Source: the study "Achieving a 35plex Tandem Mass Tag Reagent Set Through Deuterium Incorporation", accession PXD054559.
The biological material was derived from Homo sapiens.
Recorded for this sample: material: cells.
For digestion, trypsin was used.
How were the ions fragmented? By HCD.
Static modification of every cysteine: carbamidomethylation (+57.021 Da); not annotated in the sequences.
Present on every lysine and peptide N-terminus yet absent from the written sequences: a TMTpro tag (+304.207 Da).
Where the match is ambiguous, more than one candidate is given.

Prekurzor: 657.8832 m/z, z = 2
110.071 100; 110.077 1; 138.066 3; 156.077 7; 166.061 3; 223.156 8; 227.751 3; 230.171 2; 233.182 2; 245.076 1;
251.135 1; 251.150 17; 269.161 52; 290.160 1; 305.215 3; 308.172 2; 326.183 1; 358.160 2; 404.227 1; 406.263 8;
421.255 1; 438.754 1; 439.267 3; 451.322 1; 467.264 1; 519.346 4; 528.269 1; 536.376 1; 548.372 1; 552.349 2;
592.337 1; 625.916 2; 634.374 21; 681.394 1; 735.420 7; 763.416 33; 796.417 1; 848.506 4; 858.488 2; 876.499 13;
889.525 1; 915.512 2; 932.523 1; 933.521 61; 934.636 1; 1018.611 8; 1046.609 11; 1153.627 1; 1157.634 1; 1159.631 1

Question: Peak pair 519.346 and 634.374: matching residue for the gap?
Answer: Taking the difference yields 115.028, in agreement with aspartate (D), residue mass 115.027.

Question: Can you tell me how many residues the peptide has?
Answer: 9 residues.

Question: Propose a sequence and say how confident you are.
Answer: TLDELGIHL
Confidence in the match: 99%

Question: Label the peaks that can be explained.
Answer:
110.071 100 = imm(H); 110.077 1 = none; 138.066 3 = none; 156.077 7 = none; 166.061 3 = none; 223.156 8 = none; 227.751 3 = none; 230.171 2 = none; 233.182 2 = none; 245.076 1 = DE internal;
251.135 1 = none; 251.150 17 = y2-18; 269.161 52 = y2; 290.160 1 = none; 305.215 3 = cleaved tag; 308.172 2 = GIH internal; 326.183 1 = none; 358.160 2 = LDE internal; 404.227 1 = none; 406.263 8 = b1;
421.255 1 = y4-18; 438.754 1 = none; 439.267 3 = y4; 451.322 1 = none; 467.264 1 = none; 519.346 4 = b2; 528.269 1 = none; 536.376 1 = none; 548.372 1 = none; 552.349 2 = y5;
592.337 1 = b8(2+); 625.916 2 = none; 634.374 21 = b3; 681.394 1 = y6; 735.420 7 = a4; 763.416 33 = b4; 796.417 1 = y7; 848.506 4 = a5; 858.488 2 = b5-18; 876.499 13 = b5;
889.525 1 = none; 915.512 2 = b6-18; 932.523 1 = none; 933.521 61 = b6; 934.636 1 = none; 1018.611 8 = a7; 1046.609 11 = b7; 1153.627 1 = none; 1157.634 1 = none; 1159.631 1 = none

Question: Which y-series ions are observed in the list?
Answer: y2, y4, y5, y6 and y7.

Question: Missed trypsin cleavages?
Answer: Missed cleavages: none.

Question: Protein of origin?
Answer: 116 kDa U5 small nuclear ribonucleoprotein component (EFTUD2, Q15029), residues 395 to 403.

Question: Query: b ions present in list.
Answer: b1, b2, b3, b4, b5, b6, b7 and b8.